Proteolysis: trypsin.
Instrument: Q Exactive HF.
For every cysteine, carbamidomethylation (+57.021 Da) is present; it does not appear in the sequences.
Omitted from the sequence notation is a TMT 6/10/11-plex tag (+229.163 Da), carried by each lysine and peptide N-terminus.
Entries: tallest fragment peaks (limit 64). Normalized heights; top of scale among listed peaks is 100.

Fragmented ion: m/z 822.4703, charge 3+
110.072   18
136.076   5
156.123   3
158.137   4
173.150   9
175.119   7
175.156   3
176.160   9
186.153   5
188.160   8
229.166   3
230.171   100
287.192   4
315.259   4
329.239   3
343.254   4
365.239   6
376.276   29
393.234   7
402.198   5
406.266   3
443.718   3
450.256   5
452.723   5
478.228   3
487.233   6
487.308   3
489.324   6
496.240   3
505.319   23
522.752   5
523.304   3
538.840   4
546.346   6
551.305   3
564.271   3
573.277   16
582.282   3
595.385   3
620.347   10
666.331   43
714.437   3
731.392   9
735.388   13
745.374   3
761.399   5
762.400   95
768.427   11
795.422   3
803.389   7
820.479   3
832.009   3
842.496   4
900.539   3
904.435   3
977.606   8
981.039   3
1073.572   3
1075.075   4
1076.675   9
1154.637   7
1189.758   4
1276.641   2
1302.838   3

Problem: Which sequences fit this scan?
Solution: YGTDHTSATLIVKDEK - secure, 99%

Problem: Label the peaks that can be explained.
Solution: y1 +K = 376.276 | y2 +E = 505.319 | y3 +D = 620.347 | y4 +K = 977.606 | y5 +V = 1076.675 | y5++ = 538.840 | y6 +I = 1189.758 | y6++ = 595.385 | y7 +L = 1302.838 | y11++ = 832.009 | y12++ +H = 900.539 | b1 +Y = 393.234 | b2 +G = 450.256 | b3 +T = 551.305 | b4 +D = 666.331 | b5 +H = 803.389 | b5++ = 402.198 | b6 +T = 904.435 | b6++ = 452.723 | b7++ +S = 496.240 | b9++ +AT = 582.282 | b10 +L = 1276.641 | b14++ = 981.039 | y2-H2O = 487.308 | b6-H2O++ = 443.718 | b7-H2O++ = 487.233 | b8-H2O++ = 522.752 | b9-H2O++ = 573.277 | a1 = 365.239 | a3 = 523.304 | H immonium = 110.072 | Y immonium = 136.076 | intact tag = 230.171

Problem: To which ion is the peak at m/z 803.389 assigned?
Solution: m/z 803.389 represents b5, namely the first 5 residues (YGTDH), charge 1+.

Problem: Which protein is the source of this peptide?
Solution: Titin (Ttn, A2ASS6), residues 1789 to 1804.